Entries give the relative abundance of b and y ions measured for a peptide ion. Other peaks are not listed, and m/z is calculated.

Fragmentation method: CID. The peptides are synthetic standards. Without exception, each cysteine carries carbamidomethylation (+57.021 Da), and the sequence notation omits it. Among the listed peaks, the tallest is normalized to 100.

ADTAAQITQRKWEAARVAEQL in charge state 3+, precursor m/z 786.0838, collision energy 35
(260.160 2) = y2,(288.119 4) = b3,(358.208 1) = y6++,(359.156 4) = b4,(389.203 1) = y3,(429.246 1) = y8++,(430.193 7) = b5,(460.240 1) = y4,
(528.775 2) = b10++,(558.252 9) = b6,(559.309 4) = y5,(586.807 5) = y10++,(592.823 7) = b11++,(650.854 6) = y11++,(671.336 14) = b7,(685.862 22) = b12++,
(715.410 7) = y6,(728.905 17) = y12++,(750.384 30) = b13++,(772.384 7) = b8,(792.934 4) = y13++,(821.421 3) = b15++,(843.458 76) = y14++,(857.484 31) = y8,
(900.000 100) = y15++,(949.006 15) = b17++,(964.029 77) = y16++,(984.524 40) = b18++,(986.527 37) = y9,(999.548 78) = y17++,(1035.066 33) = y18++,(1049.045 77) = b19++,
(1056.543 7) = b10,(1085.590 18) = y19++,(1113.075 36) = b20++,(1143.104 5) = y20++,(1172.606 34) = y10,(1184.638 18) = b11,(1300.701 2) = y11,(1370.718 1) = b12,
(1499.760 1) = b13

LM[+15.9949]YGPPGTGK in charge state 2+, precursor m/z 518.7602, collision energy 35
(147.113 1) = y1,(204.134 1) = y2,(230.132 1) = y5++,(261.127 21) = b2,(278.658 1) = y6++,(305.182 1) = y3,(307.169 1) = y7++,(362.203 2) = y4,
(388.701 2) = y8++,(424.190 14) = b3,(459.256 3) = y5,(462.218 12) = y9++,(481.212 8) = b4,(556.309 20) = y6,(578.264 1) = b5,(613.330 28) = y7,
(675.317 2) = b6,(732.339 1) = b7,(776.394 100) = y8,(833.386 2) = b8,(890.408 1) = b9,(923.429 2) = y9

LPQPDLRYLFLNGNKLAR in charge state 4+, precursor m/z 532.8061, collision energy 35
(163.117 1) = y4+++,(175.119 6) = y1,(180.124 1) = y3++,(201.131 1) = y5+++,(211.144 8) = b2,(220.138 1) = y6+++,(244.171 2) = y4++,(246.156 6) = y2,
(258.152 1) = y7+++,(301.193 3) = y5++,(329.703 10) = y6++,(339.203 10) = b3,(359.240 22) = y3,(386.725 12) = y7++,(410.737 2) = b7++,(436.255 2) = b4,
(443.267 16) = y8++,(487.335 10) = y4,(488.953 8) = y12+++,(492.269 3) = b8++,(516.801 16) = y9++,(526.647 17) = y13+++,(548.811 2) = b9++,(551.282 100) = b5,
(564.990 7) = y14+++,(573.343 5) = y10++,(590.661 4) = b15+++,(601.378 13) = y5,(622.345 6) = b10++,(628.356 12) = b16+++,(640.027 99) = y16+++,(652.035 1) = b17+++,
(654.875 11) = y11++,(658.399 16) = y6,(678.887 3) = b11++,(735.909 2) = b12++,(764.420 1) = b13++,(772.442 16) = y7,(789.467 5) = y13++,(820.468 1) = b7,
(821.441 2) = b14++,(846.981 2) = y14++,(885.489 2) = b15++,(885.526 2) = y8,(895.507 24) = y15++,(959.536 1) = y16++,(977.549 2) = b17++,(983.531 1) = b8,
(1032.595 1) = y9,(1096.615 1) = b9,(1145.679 1) = y10,(1243.683 1) = b10

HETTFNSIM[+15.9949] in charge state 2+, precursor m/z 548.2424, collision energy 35
(166.053 22) = y1,(235.106 1) = b4++,(267.109 2) = b2,(279.137 10) = y2,(366.169 11) = y3,(368.156 1) = b3,(409.177 47) = b7++,(465.719 29) = b8++,
(469.204 5) = b4,(480.212 7) = y4,(616.273 7) = b5,(627.281 4) = y5,(728.328 1) = y6,(730.315 16) = b6,(817.348 44) = b7,(829.376 1) = y7,
(930.432 100) = b8,(958.419 1) = y8

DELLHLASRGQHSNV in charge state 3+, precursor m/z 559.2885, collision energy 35
(232.129 5) = y2,(245.077 42) = b2,(319.161 6) = y3,(321.154 1) = y6++,(358.161 31) = b3,(361.198 1) = b6++,(396.716 3) = b7++,(399.204 1) = y7++,
(440.232 7) = b8++,(442.720 10) = y8++,(456.220 6) = y4,(471.245 8) = b4,(478.239 68) = y9++,(518.283 6) = b9++,(546.793 1) = b10++,(584.279 1) = y5,
(603.310 72) = y11++,(608.304 12) = b5,(610.823 12) = b11++,(641.300 4) = y6,(659.852 100) = y12++,(679.352 51) = b12++,(716.394 89) = y13++,(721.388 9) = b6,
(722.868 23) = b13++,(779.890 37) = b14++,(780.916 25) = y14++,(792.425 3) = b7,(797.401 1) = y7,(879.457 1) = b8,(884.433 3) = y8,(955.470 7) = y9,
(1035.558 1) = b9,(1068.554 3) = y10,(1092.580 1) = b10,(1205.613 1) = y11,(1220.638 2) = b11

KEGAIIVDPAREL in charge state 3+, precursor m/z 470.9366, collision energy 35
(129.576 1) = b2++,(132.102 1) = y1,(158.087 1) = b3++,(209.126 1) = y3++,(250.147 1) = b5++,(258.145 1) = b2,(261.145 1) = y2,(293.171 100) = y5++,
(306.689 7) = b6++,(315.166 1) = b3,(350.685 50) = y6++,(356.224 47) = b7++,(386.203 3) = b4,(400.219 23) = y7++,(413.737 74) = b8++,(417.246 2) = y3,
(456.761 7) = y8++,(462.263 5) = b9++,(488.283 7) = y4,(497.782 1) = b10++,(499.287 17) = b5,(513.303 1) = y9++,(548.822 1) = y10++,(575.833 5) = b11++,
(577.332 4) = y11++,(585.336 93) = y5,(612.372 66) = b6,(640.354 23) = b12++,(641.854 19) = y12++,(700.362 48) = y6,(711.440 26) = b7,(799.431 6) = y7,
(826.467 27) = b8,(912.515 1) = y8,(923.520 1) = b9,(1150.658 1) = b11

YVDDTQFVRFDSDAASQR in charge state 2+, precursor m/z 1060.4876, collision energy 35
(303.178 1) = y2,(378.166 1) = b3,(390.210 1) = y3,(461.247 1) = y4,(493.193 1) = b4,(532.284 58) = y5,(576.773 1) = y10++,(594.241 1) = b5,
(626.307 1) = y11++,(636.306 1) = b10++,(647.311 2) = y6,(693.820 1) = b11++,(699.842 2) = y12++,(734.343 43) = y7,(763.871 2) = y13++,(814.395 100) = y14++,
(830.368 1) = b14++,(849.370 4) = y8,(865.886 1) = b15++,(869.368 1) = b7,(871.908 59) = y15++,(909.402 1) = b16++,(929.422 4) = y16++,(968.436 1) = b8,
(973.432 1) = b17++,(996.438 10) = y9,(1124.537 4) = b9,(1152.539 1) = y10,(1251.608 1) = y11,(1271.605 1) = b10,(1386.632 48) = b11,(1398.676 1) = y12,
(1473.664 1) = b12,(1526.735 1) = y13,(1588.691 47) = b13,(1659.729 2) = b14,(1730.766 3) = b15,(1817.798 1) = b16,(1945.856 3) = b17

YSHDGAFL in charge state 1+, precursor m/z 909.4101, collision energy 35
(279.170 1) = y2,(350.207 1) = y3,(388.162 4) = b3,(407.229 1) = y4,(503.188 12) = b4,(522.256 1) = y5,(560.210 5) = b5,(631.247 66) = b6,
(659.315 50) = y6,(746.347 3) = y7,(778.315 100) = b7

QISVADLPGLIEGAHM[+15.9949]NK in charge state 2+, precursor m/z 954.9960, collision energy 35
(329.182 2) = b3,(408.191 9) = y3,(428.250 7) = b4,(499.287 4) = b5,(514.763 1) = y9++,(543.274 4) = y10++,(545.250 12) = y4,(614.314 12) = b6,
(616.287 11) = y5,(648.342 35) = y12++,(673.309 23) = y6,(705.856 9) = y13++,(727.398 19) = b7,(741.375 15) = y14++,(751.404 4) = b15++,(802.351 25) = y7,
(824.451 15) = b8,(834.425 23) = y16++,(881.473 16) = b9,(915.435 37) = y8,(994.557 12) = b10,(1028.519 5) = y9,(1085.541 9) = y10,(1182.594 100) = y11,
(1236.683 7) = b12,(1293.705 21) = b13,(1295.678 33) = y12,(1364.742 3) = b14,(1410.705 11) = y13,(1481.742 11) = y14,(1501.801 3) = b15,(1580.810 4) = y15,
(1648.836 1) = b16,(1667.842 2) = y16,(1762.879 2) = b17

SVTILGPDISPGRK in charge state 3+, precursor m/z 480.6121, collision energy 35
(147.113 1) = y1,(187.108 9) = b2,(229.148 1) = y4++,(272.664 1) = y5++,(288.155 2) = b3,(303.214 1) = y2,(329.206 3) = y6++,(360.235 1) = y3,
(386.719 1) = y7++,(401.239 4) = b4,(435.246 4) = y8++,(457.288 1) = y4,(463.756 44) = y9++,(514.324 12) = b5,(520.298 26) = y10++,(544.320 1) = y5,
(571.345 1) = b6,(576.840 10) = y11++,(627.364 100) = y12++,(647.362 1) = b13++,(657.404 4) = y6,(772.431 1) = y7,(783.425 1) = b8,(896.509 1) = b9